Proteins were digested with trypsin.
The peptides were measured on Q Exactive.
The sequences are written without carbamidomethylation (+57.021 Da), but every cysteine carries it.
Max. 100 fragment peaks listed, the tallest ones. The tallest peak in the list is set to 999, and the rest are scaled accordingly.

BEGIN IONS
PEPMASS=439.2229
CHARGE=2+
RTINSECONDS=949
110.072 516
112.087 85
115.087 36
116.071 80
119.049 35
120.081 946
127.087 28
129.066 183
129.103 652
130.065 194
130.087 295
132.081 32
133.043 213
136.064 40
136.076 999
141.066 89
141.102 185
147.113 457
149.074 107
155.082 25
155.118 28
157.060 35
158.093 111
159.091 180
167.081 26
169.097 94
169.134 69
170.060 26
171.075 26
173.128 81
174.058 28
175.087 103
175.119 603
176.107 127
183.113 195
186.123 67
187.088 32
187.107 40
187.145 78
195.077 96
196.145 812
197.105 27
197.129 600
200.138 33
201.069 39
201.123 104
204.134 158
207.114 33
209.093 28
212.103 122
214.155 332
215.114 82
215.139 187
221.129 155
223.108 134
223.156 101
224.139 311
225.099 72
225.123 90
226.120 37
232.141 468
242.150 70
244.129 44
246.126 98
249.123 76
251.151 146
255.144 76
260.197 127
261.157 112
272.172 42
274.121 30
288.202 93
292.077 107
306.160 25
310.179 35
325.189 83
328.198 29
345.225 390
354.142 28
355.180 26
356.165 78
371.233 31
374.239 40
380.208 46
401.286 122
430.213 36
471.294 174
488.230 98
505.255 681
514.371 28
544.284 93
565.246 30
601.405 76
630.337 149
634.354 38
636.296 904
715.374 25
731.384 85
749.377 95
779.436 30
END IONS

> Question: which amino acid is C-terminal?
Arginine (R).

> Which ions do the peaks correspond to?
[(636.296, "y5"), (505.255, "y4"), (175.119, "y1"), (232.141, "y2"), (345.225, "y3"), (214.155, "a2"), (224.139, "b2-H2O"), (133.043, "imm(C(cam))"), (158.093, "y1-NH3"), (488.230, "y4-NH3"), (749.377, "y6"), (225.123, "b2-NH3"), (112.087, "imm(R-NH3)"), (215.114, "y2-NH3"), (356.165, "b3-NH3"), (242.150, "b2"), (430.213, "prec-H2O 2+"), (328.198, "y3-NH3"), (355.180, "b3-H2O")]

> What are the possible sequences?
#1 QLMCLGR [near certain, 99%]

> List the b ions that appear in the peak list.
b2.

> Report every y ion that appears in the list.
y1, y2, y3, y4, y5 and y6.

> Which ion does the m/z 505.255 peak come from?
At m/z 505.255: y4, corresponding to the last 4 residues (CLGR), charge 1+.

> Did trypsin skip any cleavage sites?
None were missed.